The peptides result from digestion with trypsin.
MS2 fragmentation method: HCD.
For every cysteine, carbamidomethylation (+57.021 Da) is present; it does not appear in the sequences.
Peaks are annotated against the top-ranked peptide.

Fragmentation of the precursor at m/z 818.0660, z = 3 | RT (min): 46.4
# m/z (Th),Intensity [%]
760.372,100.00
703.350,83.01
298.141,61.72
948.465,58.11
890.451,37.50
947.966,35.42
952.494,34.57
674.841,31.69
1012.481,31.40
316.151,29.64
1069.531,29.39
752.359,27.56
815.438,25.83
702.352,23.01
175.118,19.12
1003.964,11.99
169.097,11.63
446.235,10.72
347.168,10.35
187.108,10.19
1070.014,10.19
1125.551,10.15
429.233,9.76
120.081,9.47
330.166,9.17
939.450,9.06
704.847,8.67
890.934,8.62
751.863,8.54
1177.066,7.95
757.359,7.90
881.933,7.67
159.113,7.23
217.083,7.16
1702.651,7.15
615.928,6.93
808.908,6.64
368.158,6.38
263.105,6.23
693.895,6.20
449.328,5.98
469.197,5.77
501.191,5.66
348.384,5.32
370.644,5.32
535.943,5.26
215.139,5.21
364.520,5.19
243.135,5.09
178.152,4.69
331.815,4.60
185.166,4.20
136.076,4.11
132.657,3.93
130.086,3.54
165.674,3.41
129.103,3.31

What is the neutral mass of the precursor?
(m/z − 1.00728) × 3 = 2451.176 Da.

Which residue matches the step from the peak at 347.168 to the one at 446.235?
Gap of 99.067 observed, consistent with residue mass 99.068 for valine (V).

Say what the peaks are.
175.118 (y1 +R), 347.168 (y3 +GD), 446.235 (y4 +V), 702.352 (y6 +QQ), 815.438 (y7 +I), 952.494 (y8 +H), 674.841 (y12 2+), 703.350 (y13 2+ +G), 760.372 (y14 2+ +N), 890.451 (y16 2+ +FI), 947.966 (y17 2+ +D), 1012.481 (y18 2+ +E), 1177.066 (y21 2+ +SEL), 187.108 (b2 +VS), 316.151 (b3 +E), 429.233 (b4 +L), 751.863 (y14-NH3 2+), 881.933 (y16-NH3 2+), 939.450 (y17-NH3 2+), 169.097 (b2-H2O), 298.141 (b3-H2O), 159.113 (a2), 215.139 (int(EL-CO)), 217.083 (int(SE)), 243.135 (int(EL)), 263.105 (int(DF)), 330.166 (int(SEL)), 120.081 (imm. F), 948.465 (y17 2+ M+1)

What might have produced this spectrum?
  VSELEDFINGPNNAHIQQVGDR	0.99

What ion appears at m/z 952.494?
Identity of m/z 952.494: y8 - the last 8 residues (HIQQVGDR), charge 1+.